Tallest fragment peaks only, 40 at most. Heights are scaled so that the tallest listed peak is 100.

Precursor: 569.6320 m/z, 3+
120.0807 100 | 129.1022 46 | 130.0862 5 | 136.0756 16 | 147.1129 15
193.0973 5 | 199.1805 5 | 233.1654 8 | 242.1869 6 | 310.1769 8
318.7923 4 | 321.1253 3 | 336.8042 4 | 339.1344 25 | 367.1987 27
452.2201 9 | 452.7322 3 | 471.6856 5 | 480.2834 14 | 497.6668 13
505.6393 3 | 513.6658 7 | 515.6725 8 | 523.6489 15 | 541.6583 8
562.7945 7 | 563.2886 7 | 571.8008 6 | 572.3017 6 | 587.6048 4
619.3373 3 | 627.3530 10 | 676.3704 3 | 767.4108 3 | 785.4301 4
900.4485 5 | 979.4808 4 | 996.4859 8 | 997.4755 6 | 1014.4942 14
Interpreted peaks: 147.1129: y1, 310.1769: y2, 367.1987: y3, 480.2834: y4, 627.3530: y5, 785.4301: y7, 900.4485: y8, 1014.4942: y9, 571.8008: y10++, 339.1344: b2, 452.2201: b3, 129.1022: y1-H2O, 130.0862: y1-NH3, 767.4108: y7-H2O, 996.4859: y9-H2O, 997.4755: y9-NH3, 562.7945: y10-H2O++, 563.2886: y10-NH3++, 619.3373: y11-H2O++, 321.1253: b2-H2O, 676.3704: b5-NH3, 452.7322: b7-H2O++, 242.1869: internal LK, 120.0807: imm(F), 136.0756: imm(Y), 572.3017: y10++ isotope
Likeliest peptide: [Formyl]-YFLLKNDGTFIGYK (prob. 0.85); other (prob. 0.15)
Modifications: formylation on the N-terminus; Molecular formula: C83H119N17O22; Calculated monoisotopic mass: 1705.8716 Da; Precursor mass error: +1.5 ppm; Intensity explained: 79%; Bonds covered: 11 of 13; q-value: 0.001; Source protein: RAC-alpha serine/threonine-protein kinase (AKT1, P31749); Organism: Homo sapiens

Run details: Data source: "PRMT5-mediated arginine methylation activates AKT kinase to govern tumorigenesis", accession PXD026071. This one is from Homo sapiens. The sample: strain: HEK293T; material: cells; genotype: HA-AKT1 overexpression; time: 48 h post transfection; extract: HA immunoprecipitation, AKT1 gel band. The sample was digested using trypsin. MS/MS on Orbitrap Fusion Lumos, fragmentation by HCD.